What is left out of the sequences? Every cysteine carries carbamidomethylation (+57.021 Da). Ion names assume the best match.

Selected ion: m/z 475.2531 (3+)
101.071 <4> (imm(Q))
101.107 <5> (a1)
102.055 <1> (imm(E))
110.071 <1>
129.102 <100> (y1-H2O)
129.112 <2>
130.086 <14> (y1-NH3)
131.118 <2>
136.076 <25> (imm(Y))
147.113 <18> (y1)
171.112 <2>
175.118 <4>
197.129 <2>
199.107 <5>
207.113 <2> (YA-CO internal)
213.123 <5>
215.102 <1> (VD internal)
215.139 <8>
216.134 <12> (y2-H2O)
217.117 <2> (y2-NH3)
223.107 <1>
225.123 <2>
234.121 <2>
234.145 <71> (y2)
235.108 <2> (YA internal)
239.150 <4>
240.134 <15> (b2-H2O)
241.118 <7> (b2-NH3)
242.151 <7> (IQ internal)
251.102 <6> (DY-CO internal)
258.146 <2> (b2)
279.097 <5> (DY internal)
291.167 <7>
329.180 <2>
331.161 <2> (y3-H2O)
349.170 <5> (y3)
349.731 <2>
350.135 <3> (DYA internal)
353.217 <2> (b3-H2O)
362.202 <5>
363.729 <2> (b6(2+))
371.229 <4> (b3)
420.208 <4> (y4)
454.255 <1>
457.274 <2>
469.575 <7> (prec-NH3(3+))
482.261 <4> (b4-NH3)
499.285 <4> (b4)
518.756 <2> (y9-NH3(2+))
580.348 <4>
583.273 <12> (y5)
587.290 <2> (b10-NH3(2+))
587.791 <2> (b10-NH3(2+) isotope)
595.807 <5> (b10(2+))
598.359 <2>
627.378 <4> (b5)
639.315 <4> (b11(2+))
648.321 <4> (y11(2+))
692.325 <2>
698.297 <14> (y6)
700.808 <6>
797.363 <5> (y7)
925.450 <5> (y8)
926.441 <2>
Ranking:
1. KEIQKVDYADSK, confident, 99%
Modifications: none
Precursor mass error: +1.4 ppm
Bonds covered: 11 of 11

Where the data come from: Species: Trichoplax sp. H2. Metaproteomics of whole Trichoplax H2 animals hosting two intracellular bacterial symbionts. Pooled samples of 10 or 30 individuals were analysed to characterise symbiont physiology. No experimental contrast between conditions is designed. Experimental condition: material: whole animals. Proteins were subjected to digestion with trypsin. The fragmentation method was HCD, and the measurements were made on Q Exactive.